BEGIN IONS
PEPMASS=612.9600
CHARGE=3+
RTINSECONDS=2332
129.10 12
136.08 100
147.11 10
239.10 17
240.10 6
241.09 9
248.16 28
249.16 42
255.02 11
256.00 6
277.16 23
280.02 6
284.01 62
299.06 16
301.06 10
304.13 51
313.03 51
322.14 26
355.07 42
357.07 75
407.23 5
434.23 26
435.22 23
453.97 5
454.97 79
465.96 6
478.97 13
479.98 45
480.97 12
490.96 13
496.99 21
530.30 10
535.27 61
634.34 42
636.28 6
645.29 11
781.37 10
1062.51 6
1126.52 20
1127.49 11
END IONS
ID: GTYILYGSSNM(ox)VTGETK [0.90]
Formula: C79H125N19O29S
Calculated mass: 1835.8611 Da
Protein match: Synaptic vesicle membrane protein VAT-1 homolog-like (VAT1L, Q9HCJ6)
Order not fixed by the main ion series: G1-Y3, G7-N10, G14-E15
Assigned peaks: 147.11 y1, 248.16 y2, 434.23 y4, 535.27 y5, 634.34 y6, 781.37 y7, 1126.52 y11, 645.29 y12++, 322.14 b3, 435.22 b4, 129.10 y1-H2O, 1062.51 y11-CH4SO, 636.28 y12-H2O++, 304.13 b3-H2O, 530.30 b5-H2O, 407.23 a4, 249.16 internal YI-CO, 277.16 internal YI, 136.08 immonium Y

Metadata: Sample species: Homo sapiens. The peptide ions were fragmented by HCD.